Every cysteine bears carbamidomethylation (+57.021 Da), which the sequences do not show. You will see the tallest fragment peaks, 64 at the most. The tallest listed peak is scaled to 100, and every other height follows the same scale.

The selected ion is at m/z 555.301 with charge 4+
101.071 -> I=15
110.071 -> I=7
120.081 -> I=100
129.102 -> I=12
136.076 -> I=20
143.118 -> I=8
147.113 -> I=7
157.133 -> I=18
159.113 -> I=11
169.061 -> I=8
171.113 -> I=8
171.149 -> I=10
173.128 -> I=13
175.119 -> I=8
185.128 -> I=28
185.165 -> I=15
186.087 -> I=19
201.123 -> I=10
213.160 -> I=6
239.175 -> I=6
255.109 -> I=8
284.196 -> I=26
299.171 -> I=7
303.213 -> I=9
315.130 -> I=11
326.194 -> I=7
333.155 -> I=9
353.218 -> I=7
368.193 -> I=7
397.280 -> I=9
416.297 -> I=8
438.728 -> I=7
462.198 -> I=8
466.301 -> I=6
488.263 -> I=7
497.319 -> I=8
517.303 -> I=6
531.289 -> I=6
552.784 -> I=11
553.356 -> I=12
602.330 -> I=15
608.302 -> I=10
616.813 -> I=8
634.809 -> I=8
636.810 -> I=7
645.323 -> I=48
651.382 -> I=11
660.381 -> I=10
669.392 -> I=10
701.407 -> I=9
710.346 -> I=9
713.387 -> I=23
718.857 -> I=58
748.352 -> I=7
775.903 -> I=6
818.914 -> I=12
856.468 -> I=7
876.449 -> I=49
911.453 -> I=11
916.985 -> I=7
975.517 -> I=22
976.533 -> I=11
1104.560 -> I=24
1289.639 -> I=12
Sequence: IAVIGQSLFGQEVYCHLRK (prob. 99%)
PTMs: only the fixed ones | Calculated monoisotopic mass: 2217.1728 Da | Precursor neutral mass: 2217.175 Da | Residues whose order the peaks leave open: I1-A2, G5-Q6
Peak assignments:
120.081 Imm-F
718.857 y11++
876.449 y6
645.323 y10++
185.128 b2
284.196 b3
1104.560 y8
713.387 y5
975.517 y7
136.076 Imm-Y
186.087 internal-GQ
157.133 a2
185.165 internal-VI-CO
101.071 Imm-Q
173.128 internal-SL-CO
129.102 y1-H2O
553.356 y4
818.914 y13++
1289.639 y10
315.130 internal-GQE
552.784 y8++
651.382 b7-H2O
911.453 y15++
201.123 internal-SL
669.392 b7
608.302 y9-NH3++
333.155 internal-FGQ
397.280 b4
303.213 y2
710.346 y11-NH3++
416.297 y3
616.813 y9++
171.113 internal-AV
462.198 internal-FGQE
143.118 internal-AV-CO
110.071 Imm-H
299.171 internal-IGQ
636.810 y10-NH3++
438.728 y6++
147.113 y1
488.263 y7++
213.160 internal-VI

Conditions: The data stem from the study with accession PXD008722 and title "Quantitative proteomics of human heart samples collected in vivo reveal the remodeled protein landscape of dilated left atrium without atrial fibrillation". Taxon: Homo sapiens. Experimental condition: material: right atrium biopsy; clinical group: mitral valve regurgitation; fraction: 6. The digesting enzyme was trypsin. The fragmentation method was HCD, and the measurements were made on Q Exactive.